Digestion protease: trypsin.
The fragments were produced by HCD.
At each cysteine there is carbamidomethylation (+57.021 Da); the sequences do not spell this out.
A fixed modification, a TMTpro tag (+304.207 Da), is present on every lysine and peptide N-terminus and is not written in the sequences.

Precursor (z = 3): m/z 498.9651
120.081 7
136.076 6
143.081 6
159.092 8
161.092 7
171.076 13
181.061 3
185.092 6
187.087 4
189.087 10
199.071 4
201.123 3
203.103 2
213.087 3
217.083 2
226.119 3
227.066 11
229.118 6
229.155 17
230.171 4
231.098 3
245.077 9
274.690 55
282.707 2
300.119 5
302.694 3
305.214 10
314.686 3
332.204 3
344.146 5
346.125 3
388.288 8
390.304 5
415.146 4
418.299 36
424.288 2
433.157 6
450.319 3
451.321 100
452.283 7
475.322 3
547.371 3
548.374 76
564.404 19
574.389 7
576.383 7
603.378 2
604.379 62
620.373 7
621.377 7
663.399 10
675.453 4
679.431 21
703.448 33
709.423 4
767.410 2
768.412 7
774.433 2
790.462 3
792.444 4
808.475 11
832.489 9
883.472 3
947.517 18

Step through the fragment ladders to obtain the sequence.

The precursor's neutral mass is 1493.873 Da, given m/z 498.9651 and charge 3+.

Reading the y ions from the C-terminus, with water plus a proton (19.018) as the start:
y1 451.321: +432.303 = K(+304.21)
y2 548.374: +97.053 = P
y3 663.399: +115.025 = D
y4 792.444: +129.045 = E
Beyond the last y ion, up to the whole peptide (MH+): 702.44 = an unresolved gap

With a proton (1.007) as the starting point, the b ladder from the N-terminus reads:
b1 418.299: +417.292 = L/I with the terminal +304.21
b2 604.379: +186.080 = W
b3 703.448: +99.069 = V
b4 832.489: +129.041 = E
b5 947.517: +115.028 = D
Step from the final b ion to the whole peptide (MH+ - H2O): 529.35 = maybe K(+304.21) + P; order not shown

The matched peptide is LWVEDPK, calculated mass 1493.874 Da. The ladders do not distinguish L from I.

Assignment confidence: 0.99
Fragment matches:
imm(W) 159.092
internal-DP-CO 185.092
internal-VE-CO 201.123
internal-DP 213.087
internal-ED-CO 217.083
internal-ED-H2O 227.066
internal-VE 229.118
internal-ED 245.077
y2 2+ 274.690
intact tag 305.214
y3 2+ 332.204
internal-VED 344.146
a1 390.304
b1 418.299
y1 451.321
y2 548.374
a2 576.383
b2 604.379
y3 663.399
a3 675.453
b3 703.448
y4-H2O 774.433
y4 792.444
b4 832.489
b5 947.517